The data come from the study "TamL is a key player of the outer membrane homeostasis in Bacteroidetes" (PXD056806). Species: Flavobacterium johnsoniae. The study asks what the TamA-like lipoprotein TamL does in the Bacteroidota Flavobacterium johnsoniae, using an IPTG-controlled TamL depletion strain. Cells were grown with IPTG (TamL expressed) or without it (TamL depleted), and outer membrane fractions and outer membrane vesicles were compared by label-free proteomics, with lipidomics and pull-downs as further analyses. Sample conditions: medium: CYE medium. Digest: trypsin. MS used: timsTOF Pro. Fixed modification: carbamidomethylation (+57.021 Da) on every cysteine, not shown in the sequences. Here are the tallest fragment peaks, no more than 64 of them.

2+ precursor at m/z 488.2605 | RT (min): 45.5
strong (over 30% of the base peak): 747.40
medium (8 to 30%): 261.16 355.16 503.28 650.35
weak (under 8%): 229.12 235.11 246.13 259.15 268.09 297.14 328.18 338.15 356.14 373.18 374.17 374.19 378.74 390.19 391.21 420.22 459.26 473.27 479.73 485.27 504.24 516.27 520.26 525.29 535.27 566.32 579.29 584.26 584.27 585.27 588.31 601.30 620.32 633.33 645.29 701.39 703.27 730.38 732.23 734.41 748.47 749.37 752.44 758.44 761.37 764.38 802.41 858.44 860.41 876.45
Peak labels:
| m/z | ion |
|---|---|
| 229.12 | b2 |
| 261.16 | y2 |
| 373.18 | y3-NH3 |
| 374.17 | internal-EPF |
| 390.19 | y3 |
| 485.27 | y4-H2O |
| 503.28 | y4 |
| 633.33 | y5-NH3 |
| 650.35 | y5 |
| 730.38 | y6-NH3 |
| 747.40 | y6 |
| 858.44 | y7-H2O |
| 876.45 | y7 |
Potential peptides: {"VEPFLENK": "99%"}
Calculated mass: 974.5073 Da
Matched intensity: 60%
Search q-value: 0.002
Protein: Protease-4 (SAMN05444388_101194, A0A1M5G010)
Organism: Flavobacterium johnsoniae